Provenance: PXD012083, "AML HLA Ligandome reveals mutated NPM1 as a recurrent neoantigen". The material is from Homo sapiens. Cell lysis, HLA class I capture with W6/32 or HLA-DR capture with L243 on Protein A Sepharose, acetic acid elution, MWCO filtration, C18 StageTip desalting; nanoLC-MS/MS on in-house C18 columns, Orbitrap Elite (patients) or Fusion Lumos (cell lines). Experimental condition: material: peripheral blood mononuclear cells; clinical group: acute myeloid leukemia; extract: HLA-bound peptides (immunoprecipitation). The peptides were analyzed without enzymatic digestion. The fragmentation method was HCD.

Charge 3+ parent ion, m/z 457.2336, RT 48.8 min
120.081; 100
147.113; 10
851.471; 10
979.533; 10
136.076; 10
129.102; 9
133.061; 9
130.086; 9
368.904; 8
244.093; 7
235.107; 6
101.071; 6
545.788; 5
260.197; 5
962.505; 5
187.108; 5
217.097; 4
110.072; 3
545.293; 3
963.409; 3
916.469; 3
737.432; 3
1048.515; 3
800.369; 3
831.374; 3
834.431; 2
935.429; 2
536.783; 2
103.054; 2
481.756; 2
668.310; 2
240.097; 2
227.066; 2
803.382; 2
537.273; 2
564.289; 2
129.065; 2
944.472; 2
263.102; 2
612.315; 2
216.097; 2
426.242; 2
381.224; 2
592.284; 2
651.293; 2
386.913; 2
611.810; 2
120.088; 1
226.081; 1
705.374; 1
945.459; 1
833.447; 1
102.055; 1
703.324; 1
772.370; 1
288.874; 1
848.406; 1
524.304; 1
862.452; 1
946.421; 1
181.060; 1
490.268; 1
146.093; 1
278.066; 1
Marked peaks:
immonium F 120.081
y1 147.113
y7 851.471
y8 979.533
immonium Y 136.076
y1-H2O 129.102
y1-NH3 130.086
internal DQ 244.093
a2 235.107
immonium Q 101.071
y9-NH3++ 545.788
y2 260.197
y8-NH3 962.505
y9-H2O++ 545.293
y6 737.432
y8-NH3++ 481.756
b2 263.102
y10++ isotope 612.315
internal DQ-CO 216.097
y7++ 426.242
y10++ 611.810
y4 524.304
y8++ 490.268
Potential peptides:
  FDQQNGRTYLK [0.99]
Mods: none | Molecular formula: C60H92N18O19 | Protein: Histone H1.10 (H1-10, Q92522) | Species: Homo sapiens | Order taken from the database: G6-R7, T8-Y9